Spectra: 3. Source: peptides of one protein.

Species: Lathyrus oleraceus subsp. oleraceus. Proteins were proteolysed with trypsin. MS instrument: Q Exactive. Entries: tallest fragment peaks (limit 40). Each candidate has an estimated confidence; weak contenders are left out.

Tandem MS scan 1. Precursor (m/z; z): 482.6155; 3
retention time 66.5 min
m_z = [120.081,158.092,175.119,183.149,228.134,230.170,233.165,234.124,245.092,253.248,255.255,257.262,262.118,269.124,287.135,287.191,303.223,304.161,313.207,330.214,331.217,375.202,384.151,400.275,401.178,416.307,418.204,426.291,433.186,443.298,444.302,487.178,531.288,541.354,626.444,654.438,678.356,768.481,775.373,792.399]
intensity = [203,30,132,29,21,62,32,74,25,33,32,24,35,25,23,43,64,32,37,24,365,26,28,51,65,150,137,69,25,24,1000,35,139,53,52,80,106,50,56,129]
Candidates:
1. [+229.1629]-TLPINFLNER, very strong
Matched peaks: imm. F at 120.081, y1-17 at 158.092, y1 at 175.119, IN internal at 228.134, cleaved tag at 230.170, NF-28 internal at 234.124, NF internal at 262.118, y2-17 at 287.135, a1 at 303.223, y2 at 304.161, b1 at 331.217, INF internal at 375.202, y3-17 at 401.178, a2 at 416.307, y3 at 418.204, b2-18 at 426.291, b2 at 444.302, y4 at 531.288, b3 at 541.354, a4 at 626.444, b4 at 654.438, y5 at 678.356, b5 at 768.481, y6-17 at 775.373, y6 at 792.399

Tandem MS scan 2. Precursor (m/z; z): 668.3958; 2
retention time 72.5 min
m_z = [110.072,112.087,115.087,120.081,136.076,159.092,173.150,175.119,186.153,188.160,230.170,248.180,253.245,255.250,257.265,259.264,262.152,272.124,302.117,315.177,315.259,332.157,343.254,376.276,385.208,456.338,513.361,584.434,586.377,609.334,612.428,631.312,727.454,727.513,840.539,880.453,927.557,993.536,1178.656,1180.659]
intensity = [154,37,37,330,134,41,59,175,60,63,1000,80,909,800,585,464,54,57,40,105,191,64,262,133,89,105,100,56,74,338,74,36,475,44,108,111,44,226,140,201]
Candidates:
1. [+229.1629]-IIGVDLFSSR, very strong
Matched peaks: imm. R-17 at 112.087, imm. F at 120.081, y1 at 175.119, cleaved tag at 230.170, y2 at 262.152, GVD internal at 272.124, a1 at 315.259, y3-17 at 332.157, b1 at 343.254, IGVD internal at 385.208, b2 at 456.338, b3 at 513.361, a4 at 584.434, y5 at 609.334, b4 at 612.428, b5 at 727.454, b6 at 840.539, y8 at 880.453, y9 at 993.536

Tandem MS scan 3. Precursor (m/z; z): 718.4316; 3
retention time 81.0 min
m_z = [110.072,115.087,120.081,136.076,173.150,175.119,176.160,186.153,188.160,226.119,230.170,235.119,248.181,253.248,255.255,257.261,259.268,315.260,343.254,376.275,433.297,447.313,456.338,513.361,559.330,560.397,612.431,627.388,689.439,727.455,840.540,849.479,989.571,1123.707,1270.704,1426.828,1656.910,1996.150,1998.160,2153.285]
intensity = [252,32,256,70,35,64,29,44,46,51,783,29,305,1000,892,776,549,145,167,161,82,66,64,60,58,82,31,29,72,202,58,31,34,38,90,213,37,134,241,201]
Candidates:
1. [+229.1629]-IIGVDLFSSRFELAK[+229.1629], very strong
Matched peaks: imm. F at 120.081, cleaved tag at 230.170, a1 at 315.260, b1 at 343.254, y1 at 376.275, y2 at 447.313, b2 at 456.338, b3 at 513.361, y3 at 560.397, b4 at 612.431, y4 at 689.439, b5 at 727.455, b6 at 840.540, y13^2+ at 849.479, y10 at 1426.828, precursor at 2153.285

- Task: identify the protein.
  Alcohol dehydrogenase 1 (KIW84_052486, A0A9D5AHH6, Pisum sativum).

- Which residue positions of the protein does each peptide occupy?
  IIGVDLFSSR (224-233), IIGVDLFSSRFELAK (224-238), TLPINFLNER (308-317).

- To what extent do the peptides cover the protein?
  The covered part amounts to 25 of 381 residues (7%).